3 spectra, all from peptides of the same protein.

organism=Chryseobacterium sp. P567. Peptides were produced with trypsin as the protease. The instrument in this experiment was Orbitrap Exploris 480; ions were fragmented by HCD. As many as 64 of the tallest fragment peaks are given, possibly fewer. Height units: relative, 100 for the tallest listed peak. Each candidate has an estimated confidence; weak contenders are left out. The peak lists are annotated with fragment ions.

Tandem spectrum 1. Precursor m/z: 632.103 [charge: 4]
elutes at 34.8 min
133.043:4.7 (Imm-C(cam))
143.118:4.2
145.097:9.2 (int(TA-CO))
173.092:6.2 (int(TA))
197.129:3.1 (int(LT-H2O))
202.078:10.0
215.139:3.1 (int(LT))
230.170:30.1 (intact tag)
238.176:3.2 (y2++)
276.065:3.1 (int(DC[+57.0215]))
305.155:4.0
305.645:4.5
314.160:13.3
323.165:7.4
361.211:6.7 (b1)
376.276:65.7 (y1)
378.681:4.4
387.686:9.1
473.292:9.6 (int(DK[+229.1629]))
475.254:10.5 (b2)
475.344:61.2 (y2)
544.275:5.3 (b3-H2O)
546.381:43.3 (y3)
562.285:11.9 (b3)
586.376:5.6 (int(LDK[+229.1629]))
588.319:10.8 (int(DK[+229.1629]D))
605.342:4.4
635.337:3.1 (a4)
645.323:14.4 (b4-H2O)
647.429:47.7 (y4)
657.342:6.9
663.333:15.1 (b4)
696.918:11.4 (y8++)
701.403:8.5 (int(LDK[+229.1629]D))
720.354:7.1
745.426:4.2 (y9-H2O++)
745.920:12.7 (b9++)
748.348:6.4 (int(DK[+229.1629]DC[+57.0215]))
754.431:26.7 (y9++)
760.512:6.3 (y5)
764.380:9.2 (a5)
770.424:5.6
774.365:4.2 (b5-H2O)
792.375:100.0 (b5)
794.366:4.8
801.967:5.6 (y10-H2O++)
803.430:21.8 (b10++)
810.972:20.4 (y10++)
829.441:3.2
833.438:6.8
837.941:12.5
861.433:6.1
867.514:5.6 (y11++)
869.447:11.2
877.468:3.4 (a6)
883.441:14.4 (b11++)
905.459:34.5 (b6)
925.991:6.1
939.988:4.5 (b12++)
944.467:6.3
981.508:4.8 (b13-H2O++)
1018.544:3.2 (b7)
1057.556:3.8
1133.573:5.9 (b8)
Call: [+229.1629]-MNSTEILDK[+229.1629]DC[+57.0215]LTAVK[+229.1629], 99%

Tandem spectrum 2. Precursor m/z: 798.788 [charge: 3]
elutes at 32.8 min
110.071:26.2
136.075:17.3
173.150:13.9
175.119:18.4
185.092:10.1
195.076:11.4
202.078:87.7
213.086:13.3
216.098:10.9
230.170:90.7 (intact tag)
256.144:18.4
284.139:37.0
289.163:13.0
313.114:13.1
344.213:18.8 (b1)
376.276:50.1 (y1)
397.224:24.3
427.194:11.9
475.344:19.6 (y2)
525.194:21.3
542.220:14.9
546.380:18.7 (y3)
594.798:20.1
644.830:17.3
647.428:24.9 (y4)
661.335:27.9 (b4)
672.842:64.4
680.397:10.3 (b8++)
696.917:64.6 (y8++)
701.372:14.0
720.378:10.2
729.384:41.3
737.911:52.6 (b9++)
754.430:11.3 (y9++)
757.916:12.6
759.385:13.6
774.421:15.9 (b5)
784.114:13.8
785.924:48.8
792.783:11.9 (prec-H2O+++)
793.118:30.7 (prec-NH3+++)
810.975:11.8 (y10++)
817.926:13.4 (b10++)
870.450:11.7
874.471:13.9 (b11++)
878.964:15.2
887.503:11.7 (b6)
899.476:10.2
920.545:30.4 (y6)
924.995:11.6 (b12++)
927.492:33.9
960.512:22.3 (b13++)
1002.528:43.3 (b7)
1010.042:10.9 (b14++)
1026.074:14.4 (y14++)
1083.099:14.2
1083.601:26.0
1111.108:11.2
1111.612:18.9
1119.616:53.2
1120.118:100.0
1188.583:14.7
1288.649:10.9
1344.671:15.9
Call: [+229.1629]-NSTEILDK[+229.1629]DC[+57.0215]LTAVK[+229.1629], 99%

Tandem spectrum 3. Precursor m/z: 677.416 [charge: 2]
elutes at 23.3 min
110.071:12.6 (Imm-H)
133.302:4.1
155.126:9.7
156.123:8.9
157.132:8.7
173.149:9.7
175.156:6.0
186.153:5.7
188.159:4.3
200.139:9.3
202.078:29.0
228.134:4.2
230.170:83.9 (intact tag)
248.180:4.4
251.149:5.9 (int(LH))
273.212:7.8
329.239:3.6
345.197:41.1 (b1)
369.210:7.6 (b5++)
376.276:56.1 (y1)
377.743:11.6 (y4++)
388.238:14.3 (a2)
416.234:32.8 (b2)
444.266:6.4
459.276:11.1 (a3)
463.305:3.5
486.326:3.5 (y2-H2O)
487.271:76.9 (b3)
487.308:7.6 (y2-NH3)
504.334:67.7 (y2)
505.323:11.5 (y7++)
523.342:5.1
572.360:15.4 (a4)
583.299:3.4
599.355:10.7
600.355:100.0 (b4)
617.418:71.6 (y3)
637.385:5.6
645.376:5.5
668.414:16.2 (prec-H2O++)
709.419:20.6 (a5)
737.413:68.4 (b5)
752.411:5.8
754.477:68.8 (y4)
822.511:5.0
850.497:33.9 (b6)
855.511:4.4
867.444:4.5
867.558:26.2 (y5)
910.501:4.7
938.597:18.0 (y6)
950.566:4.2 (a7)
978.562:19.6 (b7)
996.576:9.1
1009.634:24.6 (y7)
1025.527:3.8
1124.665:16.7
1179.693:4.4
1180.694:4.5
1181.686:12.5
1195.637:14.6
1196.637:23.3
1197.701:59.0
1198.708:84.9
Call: [+229.1629]-DAALHLQK[+229.1629], 99%

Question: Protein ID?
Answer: Taurine catabolism dioxygenase TauD (EU348_10555, A0A411DMK7, Chryseobacterium indologenes).

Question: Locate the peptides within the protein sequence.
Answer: MNSTEILDKDCLTAVK (1-16), NSTEILDKDCLTAVK (2-16), DAALHLQK (34-41).

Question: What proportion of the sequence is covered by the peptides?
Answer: Residues covered: 24; residues in the protein: 365; coverage: 7%.